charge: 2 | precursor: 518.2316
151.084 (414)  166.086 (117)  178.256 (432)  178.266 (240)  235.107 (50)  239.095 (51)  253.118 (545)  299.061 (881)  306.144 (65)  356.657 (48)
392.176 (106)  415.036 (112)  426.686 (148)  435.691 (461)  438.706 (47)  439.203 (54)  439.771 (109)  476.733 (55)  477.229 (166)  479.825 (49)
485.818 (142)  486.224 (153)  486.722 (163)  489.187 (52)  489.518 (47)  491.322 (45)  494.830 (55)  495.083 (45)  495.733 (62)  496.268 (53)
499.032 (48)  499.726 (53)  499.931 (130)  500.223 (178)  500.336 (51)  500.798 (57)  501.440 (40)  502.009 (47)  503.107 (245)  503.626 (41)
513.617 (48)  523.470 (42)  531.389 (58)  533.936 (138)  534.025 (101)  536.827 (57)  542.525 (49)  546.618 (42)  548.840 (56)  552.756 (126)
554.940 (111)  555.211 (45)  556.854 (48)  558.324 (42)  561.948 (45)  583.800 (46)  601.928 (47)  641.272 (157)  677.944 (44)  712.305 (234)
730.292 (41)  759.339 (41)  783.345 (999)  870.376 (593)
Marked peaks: 166.09 [y1], 235.11 [y2-H2O], 253.12 [y2], 306.14 [y3-H2O], 356.66 [b6^2], 392.18 [b7^2], 426.69 [b8-H2O^2], 435.69 [b8^2], 641.27 [b5], 712.31 [b6], 783.35 [b7], 870.38 [b8]
Call: RYSSM[Oxidation]AASF (confidence 95%)
Mods: oxidation on M5; Elemental formula: C44H66N12O15S; Error: -0.5 ppm; Share of listed intensity explained: 39%; Backbone bonds with an ion: 4 of 8; Species: Homo sapiens; Neutral mass: 1034.449 Da; Stretches of unproven order: R1-M5

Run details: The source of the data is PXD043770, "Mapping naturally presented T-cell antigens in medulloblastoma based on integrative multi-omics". The sample was obtained from Homo sapiens. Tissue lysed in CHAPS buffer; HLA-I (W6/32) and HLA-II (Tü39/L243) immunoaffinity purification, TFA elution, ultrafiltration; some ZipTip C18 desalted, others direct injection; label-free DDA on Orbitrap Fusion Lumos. Sample details: material: brain tumor tissue; clinical group: medulloblastoma; extract: HLA class I immunoprecipitation (W6/32). The spectra come from peptides that were not subjected to protease digestion. Instrument = Orbitrap Fusion Lumos; fragmentation = CID.